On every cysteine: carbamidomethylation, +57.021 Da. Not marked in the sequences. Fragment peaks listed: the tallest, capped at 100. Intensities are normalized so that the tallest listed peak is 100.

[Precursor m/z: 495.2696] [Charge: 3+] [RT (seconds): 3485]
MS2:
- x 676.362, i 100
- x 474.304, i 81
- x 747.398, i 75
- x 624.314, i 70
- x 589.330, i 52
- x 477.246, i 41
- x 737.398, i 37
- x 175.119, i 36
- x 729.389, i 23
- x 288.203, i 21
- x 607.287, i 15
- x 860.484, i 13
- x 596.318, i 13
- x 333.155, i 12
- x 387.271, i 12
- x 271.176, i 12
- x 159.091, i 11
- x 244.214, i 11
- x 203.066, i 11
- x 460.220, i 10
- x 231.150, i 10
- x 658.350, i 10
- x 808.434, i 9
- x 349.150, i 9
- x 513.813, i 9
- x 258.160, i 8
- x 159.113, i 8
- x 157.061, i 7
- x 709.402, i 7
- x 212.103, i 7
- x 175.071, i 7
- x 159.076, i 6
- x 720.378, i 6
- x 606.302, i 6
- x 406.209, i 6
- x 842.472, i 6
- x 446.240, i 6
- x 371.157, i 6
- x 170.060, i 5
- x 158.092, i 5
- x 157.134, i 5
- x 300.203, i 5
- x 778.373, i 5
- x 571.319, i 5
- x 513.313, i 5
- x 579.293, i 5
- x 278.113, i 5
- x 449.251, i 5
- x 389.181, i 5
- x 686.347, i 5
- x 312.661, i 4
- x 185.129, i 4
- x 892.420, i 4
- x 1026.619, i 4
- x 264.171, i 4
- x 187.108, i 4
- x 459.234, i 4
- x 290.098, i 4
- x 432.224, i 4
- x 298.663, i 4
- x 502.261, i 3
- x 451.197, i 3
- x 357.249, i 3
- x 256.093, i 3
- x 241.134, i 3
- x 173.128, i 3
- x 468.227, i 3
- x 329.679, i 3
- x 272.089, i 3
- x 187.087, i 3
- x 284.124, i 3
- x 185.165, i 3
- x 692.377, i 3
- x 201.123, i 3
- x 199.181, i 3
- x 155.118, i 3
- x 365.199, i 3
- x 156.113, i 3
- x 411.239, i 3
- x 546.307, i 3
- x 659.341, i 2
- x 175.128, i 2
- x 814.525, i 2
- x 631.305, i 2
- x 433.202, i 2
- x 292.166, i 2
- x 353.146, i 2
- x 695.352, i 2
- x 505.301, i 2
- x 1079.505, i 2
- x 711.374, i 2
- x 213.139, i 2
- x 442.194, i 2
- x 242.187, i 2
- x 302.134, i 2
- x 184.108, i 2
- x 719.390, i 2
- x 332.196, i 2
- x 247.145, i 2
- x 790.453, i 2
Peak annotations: 676.36 y6, 474.30 y4, 747.40 y7, 624.31 b5, 589.33 y5, 477.25 b4, 737.40 b6, 175.12 y1, 729.39 y7-H2O, 288.20 y2, 607.29 b5-NH3, 860.48 y8, 596.32 a5, 333.16 int. NAF, 387.27 y3, 271.18 y2-NH3, 203.07 int. SD, 460.22 b4-NH3, 658.35 y6-H2O, 808.43 b7, 349.15 int. YNA, 159.11 int. SV-CO, 709.40 a6, 175.07 int. SD-CO, 159.08 int. AS, 720.38 b6-NH3, 606.30 b5-H2O, 406.21 b3, 842.47 y8-H2O, 446.24 int. NAFL, 158.09 y1-NH3, 157.13 int. LA-CO, 571.32 y5-H2O, 278.11 int. YN, 449.25 a4, 389.18 b3-NH3, 312.66 b5++, 185.13 int. LA, 264.17 a2, 187.11 int. SV, 459.23 b4-H2O, 290.10 int. SDS, 329.68 y6-H2O++, 272.09 int. SDS-H2O, 284.12 int. DSV-H2O, 365.20 y7-H2O++, 659.34 y6-NH3, 292.17 b2, 1079.51 b10-H2O, 302.13 int. DSV, 719.39 b6-H2O, 332.20 int. AFL
Leading candidate: KYNAFLASDSVLR (0.99)
Share of listed intensity explained: 80%
Protein match: Large ribosomal subunit protein uL1 (RPL10A, O15613)
Taxon: Entamoeba histolytica
Neutral mass: 1482.787 Da
Order not fixed by the main ion series: K1-Y2

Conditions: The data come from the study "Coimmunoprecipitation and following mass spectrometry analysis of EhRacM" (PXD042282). The sample comes from Entamoeba histolytica HM-1:IMSS. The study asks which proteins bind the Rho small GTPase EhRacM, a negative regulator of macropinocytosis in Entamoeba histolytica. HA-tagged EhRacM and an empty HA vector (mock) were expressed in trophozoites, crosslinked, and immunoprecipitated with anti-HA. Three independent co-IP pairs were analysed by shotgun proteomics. Cleavage enzyme: trypsin. Which instrument? Orbitrap Fusion Lumos.